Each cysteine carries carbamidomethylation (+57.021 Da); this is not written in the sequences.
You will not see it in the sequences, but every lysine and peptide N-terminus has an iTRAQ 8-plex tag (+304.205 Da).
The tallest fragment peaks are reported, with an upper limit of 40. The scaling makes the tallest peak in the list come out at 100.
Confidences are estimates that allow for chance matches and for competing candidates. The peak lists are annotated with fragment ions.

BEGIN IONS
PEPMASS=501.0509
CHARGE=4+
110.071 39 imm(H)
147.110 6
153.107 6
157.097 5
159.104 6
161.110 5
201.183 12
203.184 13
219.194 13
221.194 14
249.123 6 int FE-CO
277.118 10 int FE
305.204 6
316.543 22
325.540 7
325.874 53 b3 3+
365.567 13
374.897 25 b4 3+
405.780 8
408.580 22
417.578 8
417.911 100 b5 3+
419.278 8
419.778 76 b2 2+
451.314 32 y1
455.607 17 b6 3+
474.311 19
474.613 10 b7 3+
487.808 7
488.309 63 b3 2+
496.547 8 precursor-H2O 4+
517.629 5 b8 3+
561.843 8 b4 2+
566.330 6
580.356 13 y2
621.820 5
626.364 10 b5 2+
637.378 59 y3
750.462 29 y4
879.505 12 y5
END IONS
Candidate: TKHFELGEK
How sure: firm, 99%
Mods: only the fixed ones; Formula: C70[13C]21H149N22[15N]3O24; Calculated monoisotopic mass: 2000.1823 Da; Share of listed intensity explained: 73%; Cleavages seen: 7 of 8; Precursor neutral mass: 2000.174 Da

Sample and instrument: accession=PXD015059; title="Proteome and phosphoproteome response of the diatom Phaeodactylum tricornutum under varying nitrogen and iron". Organism(s): Phaeodactylum tricornutum. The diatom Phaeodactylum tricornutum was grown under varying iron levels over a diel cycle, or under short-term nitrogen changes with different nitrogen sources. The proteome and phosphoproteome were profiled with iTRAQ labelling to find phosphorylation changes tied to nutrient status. Recorded for this sample: material: cells; fraction: fraction 4. MS instrument: LTQ Orbitrap Velos.